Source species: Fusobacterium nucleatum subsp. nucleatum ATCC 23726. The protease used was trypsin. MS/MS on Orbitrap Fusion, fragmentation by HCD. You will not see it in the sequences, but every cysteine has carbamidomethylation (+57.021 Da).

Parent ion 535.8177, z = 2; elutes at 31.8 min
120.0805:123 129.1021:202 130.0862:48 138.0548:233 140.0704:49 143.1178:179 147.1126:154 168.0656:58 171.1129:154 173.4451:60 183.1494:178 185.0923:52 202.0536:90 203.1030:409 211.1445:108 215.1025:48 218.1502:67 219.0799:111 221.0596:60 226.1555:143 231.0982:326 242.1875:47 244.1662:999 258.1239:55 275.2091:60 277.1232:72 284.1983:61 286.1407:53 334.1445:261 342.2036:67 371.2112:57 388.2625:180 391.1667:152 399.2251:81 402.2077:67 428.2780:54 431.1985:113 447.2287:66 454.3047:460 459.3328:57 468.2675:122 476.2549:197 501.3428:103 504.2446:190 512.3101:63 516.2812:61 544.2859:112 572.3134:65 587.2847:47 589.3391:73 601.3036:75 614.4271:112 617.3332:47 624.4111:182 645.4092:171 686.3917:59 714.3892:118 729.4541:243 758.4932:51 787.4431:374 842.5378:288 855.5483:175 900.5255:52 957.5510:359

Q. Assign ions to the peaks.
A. 147.1126: y1 +K | 244.1662: y2 +P | 454.3047: y4 +PI | 624.4111: y6 +GI | 787.4431: y7 +M[+31.9898] | 900.5255: y8 +I | 957.5510: y9 +G | 171.1129: b2 +IG | 284.1983: b3 +I | 447.2287: b4 +M[+31.9898] | 504.2446: b5 +G | 617.3332: b6 +I | 714.3892: b7 +P | 129.1021: y1-18 | 130.0862: y1-17 | 226.1555: y2-18 | 143.1178: a2 | 476.2549: a5 | 589.3391: a6 | 686.3917: a7 | 334.1445: internal-GIM[+31.9898] | 391.1667: internal-GIM[+31.9898]G | 431.1985: internal-M[+31.9898]GIP

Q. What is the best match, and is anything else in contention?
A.
1. IGIM[+31.9898]GIPIPK [high, 90%]

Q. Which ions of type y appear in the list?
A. y1, y2, y4, y6, y7, y8 and y9.

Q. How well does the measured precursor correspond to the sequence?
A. Theoretical m/z = 535.8176, thus error = +0.3 ppm.